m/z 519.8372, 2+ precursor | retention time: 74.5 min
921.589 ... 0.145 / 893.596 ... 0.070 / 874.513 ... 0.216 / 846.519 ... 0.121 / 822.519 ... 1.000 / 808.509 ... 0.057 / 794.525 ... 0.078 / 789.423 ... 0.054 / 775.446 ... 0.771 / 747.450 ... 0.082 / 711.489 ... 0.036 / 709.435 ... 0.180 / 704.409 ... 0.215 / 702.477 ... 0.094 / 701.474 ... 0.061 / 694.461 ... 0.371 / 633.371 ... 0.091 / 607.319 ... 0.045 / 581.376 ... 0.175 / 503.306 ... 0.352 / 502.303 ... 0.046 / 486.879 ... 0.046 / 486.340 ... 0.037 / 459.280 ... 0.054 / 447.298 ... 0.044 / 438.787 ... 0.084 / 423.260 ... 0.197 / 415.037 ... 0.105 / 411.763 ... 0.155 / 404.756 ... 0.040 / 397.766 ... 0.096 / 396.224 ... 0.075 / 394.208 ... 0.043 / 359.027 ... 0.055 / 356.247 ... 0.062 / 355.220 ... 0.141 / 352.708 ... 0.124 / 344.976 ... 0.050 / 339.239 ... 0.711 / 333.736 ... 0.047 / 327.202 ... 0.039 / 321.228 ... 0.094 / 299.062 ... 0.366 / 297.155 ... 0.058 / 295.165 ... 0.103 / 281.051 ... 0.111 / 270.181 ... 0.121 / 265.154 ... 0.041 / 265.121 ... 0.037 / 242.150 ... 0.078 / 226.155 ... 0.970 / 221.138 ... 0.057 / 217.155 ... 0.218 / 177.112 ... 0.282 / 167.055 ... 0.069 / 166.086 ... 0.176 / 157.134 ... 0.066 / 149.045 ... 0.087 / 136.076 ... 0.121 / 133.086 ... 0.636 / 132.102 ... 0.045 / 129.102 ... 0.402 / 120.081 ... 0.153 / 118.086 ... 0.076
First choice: KLKNPLQVV, 0.45 / LPRTILQVV, 0.30
Measured neutral mass: 1037.660 Da
Peak labels under the best match:
ion	m/z
y1 +V	118.09
y2 +V	217.16
b5	581.38
b6 +L	694.46
b7 +Q	822.52
b7²⁺	411.76
b8 +V	921.59
y3-H2O	327.20
a7	794.53
a8	893.60

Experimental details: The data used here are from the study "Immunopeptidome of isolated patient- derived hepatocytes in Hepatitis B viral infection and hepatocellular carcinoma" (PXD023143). Organism: Homo sapiens. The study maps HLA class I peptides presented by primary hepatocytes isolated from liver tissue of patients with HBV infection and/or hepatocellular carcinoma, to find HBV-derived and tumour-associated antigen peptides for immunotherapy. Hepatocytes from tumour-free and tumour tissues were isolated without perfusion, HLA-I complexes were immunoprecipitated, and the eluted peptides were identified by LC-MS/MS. No protease was added before measurement. Note that the data were acquired on Orbitrap Fusion Lumos with HCD fragmentation.